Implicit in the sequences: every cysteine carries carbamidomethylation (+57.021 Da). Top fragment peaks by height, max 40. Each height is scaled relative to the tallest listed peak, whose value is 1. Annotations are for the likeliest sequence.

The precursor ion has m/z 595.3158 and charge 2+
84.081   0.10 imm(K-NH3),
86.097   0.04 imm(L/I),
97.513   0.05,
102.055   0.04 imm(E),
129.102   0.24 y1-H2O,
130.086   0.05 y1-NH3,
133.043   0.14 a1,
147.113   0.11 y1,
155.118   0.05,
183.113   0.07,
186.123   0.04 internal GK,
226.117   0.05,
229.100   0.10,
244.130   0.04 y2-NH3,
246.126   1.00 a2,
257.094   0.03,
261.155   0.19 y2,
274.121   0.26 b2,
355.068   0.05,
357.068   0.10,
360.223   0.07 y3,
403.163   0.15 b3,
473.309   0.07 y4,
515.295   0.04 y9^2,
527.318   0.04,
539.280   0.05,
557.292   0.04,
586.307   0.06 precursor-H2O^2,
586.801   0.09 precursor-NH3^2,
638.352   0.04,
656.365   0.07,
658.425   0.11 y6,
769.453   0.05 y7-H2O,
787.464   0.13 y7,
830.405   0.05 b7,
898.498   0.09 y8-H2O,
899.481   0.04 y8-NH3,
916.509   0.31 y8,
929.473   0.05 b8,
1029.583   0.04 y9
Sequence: CLEEGKLVNK
Probability correct: 99%
Mods: only the fixed ones; Chemical formula: C50H88N14O17S; Mass error: -0.2 ppm; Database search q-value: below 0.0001; Protein match: NADH dehydrogenase [ubiquinone] 1 alpha subcomplex subunit 8 (NDUFA8, P51970); Residues: 56-65; Species: Homo sapiens; Precursor neutral mass: 1188.617 Da; Order not fixed by the main ion series: G5-K6

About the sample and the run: Species in the dataset: Homo sapiens and Mus musculus. For digestion, trypsin was used. Acquisition was done on Q Exactive.